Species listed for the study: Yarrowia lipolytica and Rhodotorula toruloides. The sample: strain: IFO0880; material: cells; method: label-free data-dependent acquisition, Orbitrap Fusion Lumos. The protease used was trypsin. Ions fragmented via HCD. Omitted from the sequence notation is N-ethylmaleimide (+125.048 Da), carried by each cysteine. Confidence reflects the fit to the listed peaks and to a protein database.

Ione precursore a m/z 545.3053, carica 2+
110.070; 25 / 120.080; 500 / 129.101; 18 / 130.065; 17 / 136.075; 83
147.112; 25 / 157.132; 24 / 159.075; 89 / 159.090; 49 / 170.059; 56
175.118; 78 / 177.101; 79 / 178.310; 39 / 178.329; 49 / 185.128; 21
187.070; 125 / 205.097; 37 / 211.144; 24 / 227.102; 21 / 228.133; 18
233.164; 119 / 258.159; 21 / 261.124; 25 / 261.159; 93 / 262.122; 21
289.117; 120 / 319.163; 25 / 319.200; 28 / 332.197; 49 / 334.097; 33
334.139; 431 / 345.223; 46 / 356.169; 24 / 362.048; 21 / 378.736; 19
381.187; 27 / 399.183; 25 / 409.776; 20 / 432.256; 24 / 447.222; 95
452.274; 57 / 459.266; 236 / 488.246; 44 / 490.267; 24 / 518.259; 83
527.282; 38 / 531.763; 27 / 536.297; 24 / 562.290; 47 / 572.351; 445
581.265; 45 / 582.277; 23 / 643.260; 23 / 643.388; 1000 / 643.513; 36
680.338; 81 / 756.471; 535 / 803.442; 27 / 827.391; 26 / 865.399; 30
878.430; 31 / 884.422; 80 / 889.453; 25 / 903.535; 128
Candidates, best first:
- DAFLAINAVR | confident, 99%
Chemical formula: C49H80N14O14; Calculated mass: 1088.5978 Da; Mass error: -1.6 ppm; Bond coverage: 7 of 9; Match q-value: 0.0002; Order not fixed by the main ion series: D1-A2, A8-V9
Peak labels:
175.118  y1 +R
345.223  y3 +AV
459.266  y4 +N
572.351  y5 +I
643.388  y6 +A
756.471  y7 +L
378.736  y7++
903.535  y8 +F
452.274  y8++
187.070  b2 +DA
334.139  b3 +F
447.222  b4 +L
518.259  b5 +A
159.075  a2
490.267  a5
536.297  prec-H2O++
157.132  LA-CO internal
185.128  LA internal
228.133  IN internal
233.164  FL-CO internal
261.159  FL internal
332.197  AFL internal
120.080  immonium F